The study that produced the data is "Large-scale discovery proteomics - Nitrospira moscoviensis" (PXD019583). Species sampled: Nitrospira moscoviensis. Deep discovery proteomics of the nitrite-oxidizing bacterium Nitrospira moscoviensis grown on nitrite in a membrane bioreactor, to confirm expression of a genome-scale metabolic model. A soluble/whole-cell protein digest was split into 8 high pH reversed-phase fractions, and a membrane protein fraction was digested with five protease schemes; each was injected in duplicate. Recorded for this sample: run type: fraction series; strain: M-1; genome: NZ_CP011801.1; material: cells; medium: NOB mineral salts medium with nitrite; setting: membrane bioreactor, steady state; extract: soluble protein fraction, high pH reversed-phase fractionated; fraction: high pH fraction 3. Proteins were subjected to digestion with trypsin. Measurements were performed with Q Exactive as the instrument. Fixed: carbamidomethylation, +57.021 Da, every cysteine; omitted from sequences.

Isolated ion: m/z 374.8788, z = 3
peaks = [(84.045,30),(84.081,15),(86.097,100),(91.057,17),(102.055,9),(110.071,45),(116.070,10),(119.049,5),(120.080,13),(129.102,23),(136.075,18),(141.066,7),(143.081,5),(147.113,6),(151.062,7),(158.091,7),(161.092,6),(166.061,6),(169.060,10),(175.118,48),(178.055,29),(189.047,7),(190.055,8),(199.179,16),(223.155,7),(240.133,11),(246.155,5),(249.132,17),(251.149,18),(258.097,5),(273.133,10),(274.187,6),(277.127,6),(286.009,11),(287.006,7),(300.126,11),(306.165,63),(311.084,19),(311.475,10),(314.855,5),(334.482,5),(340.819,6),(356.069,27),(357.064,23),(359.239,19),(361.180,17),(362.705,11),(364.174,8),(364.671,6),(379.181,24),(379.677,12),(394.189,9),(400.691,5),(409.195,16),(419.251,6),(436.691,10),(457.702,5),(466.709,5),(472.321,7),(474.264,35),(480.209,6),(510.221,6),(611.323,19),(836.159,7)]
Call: EGVLIHLADR - confident
Mods: none; Mass error: -4.2 ppm; Explained intensity: 42%; Cleavages seen: 6 of 9; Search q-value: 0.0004; From protein: Exopolyphosphatase (gppA, A0A0K2GAY6); Position in protein: 305-314; Residues whose order the peaks leave open: E1-V3, A8-D9
Annotation: 84.045 immonium E-H2O | 86.097 immonium L/I | 102.055 a1 | 110.071 immonium H | 158.091 y1-NH3 | 169.060 b2-H2O | 175.118 y1 | 306.165 y5++ | 361.180 y3 | 362.705 y6++ | 419.251 y7++ | 474.264 y4 | 611.323 y5